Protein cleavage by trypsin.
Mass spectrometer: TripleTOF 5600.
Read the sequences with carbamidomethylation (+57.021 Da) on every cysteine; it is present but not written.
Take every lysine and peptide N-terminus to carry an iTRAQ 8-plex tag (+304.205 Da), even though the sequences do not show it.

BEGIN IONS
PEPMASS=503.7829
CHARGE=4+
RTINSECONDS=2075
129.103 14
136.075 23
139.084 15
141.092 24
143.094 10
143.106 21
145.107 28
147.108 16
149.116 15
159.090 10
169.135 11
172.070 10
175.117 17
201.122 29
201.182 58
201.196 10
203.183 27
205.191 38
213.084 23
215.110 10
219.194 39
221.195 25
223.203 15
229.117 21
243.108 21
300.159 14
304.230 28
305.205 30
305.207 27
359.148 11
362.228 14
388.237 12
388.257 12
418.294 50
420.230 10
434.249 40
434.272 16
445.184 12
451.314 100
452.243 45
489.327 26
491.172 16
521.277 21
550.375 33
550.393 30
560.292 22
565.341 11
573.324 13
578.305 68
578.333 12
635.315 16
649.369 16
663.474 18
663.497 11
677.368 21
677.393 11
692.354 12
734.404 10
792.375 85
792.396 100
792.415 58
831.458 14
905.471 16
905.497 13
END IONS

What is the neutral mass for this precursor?
Subtract 1.00728 from the m/z and multiply the result by 4: 2011.102 Da.

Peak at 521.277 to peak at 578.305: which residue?
The step is 57.028; glycine (G) has residue mass 57.021 and matches it.

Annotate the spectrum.
243.108  AGN internal
305.207  tag ion
434.249  b1
451.314  y1
521.277  b2
550.393  y2
560.292  b3-18
578.305  b3
663.474  y3
677.368  b4
792.396  b5
905.497  b6

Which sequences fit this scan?
ESGVDIAAGNMLVK
Confidence: confident, 99%
Competing matches: none close

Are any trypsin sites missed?
Missed cleavages: none.

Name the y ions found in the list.
y1, y2 and y3.